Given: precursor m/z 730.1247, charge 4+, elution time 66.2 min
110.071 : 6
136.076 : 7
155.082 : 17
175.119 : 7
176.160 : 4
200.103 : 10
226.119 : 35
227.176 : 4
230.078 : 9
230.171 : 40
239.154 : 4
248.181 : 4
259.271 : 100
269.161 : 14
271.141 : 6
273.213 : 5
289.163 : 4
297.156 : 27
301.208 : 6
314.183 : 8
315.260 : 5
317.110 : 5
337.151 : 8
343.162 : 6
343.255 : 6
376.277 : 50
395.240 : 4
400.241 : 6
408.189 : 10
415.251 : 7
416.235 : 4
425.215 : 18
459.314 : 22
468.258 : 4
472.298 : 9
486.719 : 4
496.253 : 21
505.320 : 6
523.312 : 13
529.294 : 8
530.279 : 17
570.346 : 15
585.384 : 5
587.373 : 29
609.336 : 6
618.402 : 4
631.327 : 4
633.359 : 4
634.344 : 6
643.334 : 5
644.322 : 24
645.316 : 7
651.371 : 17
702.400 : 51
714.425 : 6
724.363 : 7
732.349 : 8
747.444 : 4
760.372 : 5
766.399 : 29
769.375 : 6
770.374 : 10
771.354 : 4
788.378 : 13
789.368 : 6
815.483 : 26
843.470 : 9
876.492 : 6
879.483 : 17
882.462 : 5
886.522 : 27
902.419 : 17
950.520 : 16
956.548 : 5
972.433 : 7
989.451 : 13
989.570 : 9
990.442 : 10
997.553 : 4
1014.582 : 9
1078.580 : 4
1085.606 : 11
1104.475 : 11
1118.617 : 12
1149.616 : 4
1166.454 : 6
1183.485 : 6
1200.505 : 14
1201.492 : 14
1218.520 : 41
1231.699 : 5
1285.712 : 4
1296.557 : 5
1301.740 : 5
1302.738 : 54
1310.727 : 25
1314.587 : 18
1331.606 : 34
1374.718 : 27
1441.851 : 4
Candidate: (tmt)-ANN(deam)NSGNSN(deam)NLLVPGAAQAIDQM(ox)K(tmt)
Est. probability: 0.35
Competing matches: (tmt)-AN(deam)NNSGNSN(deam)NLLVPGAAQAIDQM(ox)K(tmt) (0.35); (tmt)-ANNN(deam)SGNSN(deam)NLLVPGAAQAIDQM(ox)K(tmt) (0.15); (tmt)-ANN(deam)NSGNSNN(deam)LLVPGAAQAIDQM(ox)K(tmt) (0.05)
Protein match: Small, acid-soluble spore protein A (sspA, P04831) | Position in protein: 2-25 | Organism: Bacillus subtilis | Precursor neutral mass: 2916.470 Da
Explained peaks, taking the likeliest candidate: 200.103 -> int GAA | 226.119 -> int PGA | 230.171 -> intact tag | 271.141 -> int AAQ | 273.213 -> a1 | 297.156 -> int PGAA | 301.208 -> b1 | 317.110 -> int N(deam)NS | 343.162 -> int N(deam)NL | 376.277 -> y1 | 415.251 -> b2 | 425.215 -> int PGAAQ | 459.314 -> y2-64 | 496.253 -> int PGAAQA | 523.312 -> y2 | 530.279 -> b3 | 587.373 -> y3-64 | 633.359 -> y3-18 | 634.344 -> y3-17 | 644.322 -> b4 | 651.371 -> y3 | 702.400 -> y4-64 | 766.399 -> y4 | 771.354 -> b6-17 | 788.378 -> b6 | 815.483 -> y5-64 | 879.483 -> y5 | 886.522 -> y6-64 | 902.419 -> b7 | 950.520 -> y6 | 972.433 -> b8-17 | 989.451 -> b8 | 1014.582 -> y7-64 | 1078.580 -> y7 | 1104.475 -> b9 | 1149.616 -> y8 | 1200.505 -> b10-18 | 1201.492 -> b10-17 | 1218.520 -> b10 | 1310.727 -> y11-64 | 1314.587 -> b11-17 | 1331.606 -> b11 | 1374.718 -> y11

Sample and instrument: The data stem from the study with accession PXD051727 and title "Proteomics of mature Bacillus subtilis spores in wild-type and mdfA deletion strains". Taxonomy: Bacillus subtilis PY79. Recorded for this sample: strain: PY79; material: mature spores; extract: high pH reversed-phase peptide fraction; fraction: 2. Protease used: trypsin. Spectra from Orbitrap Fusion.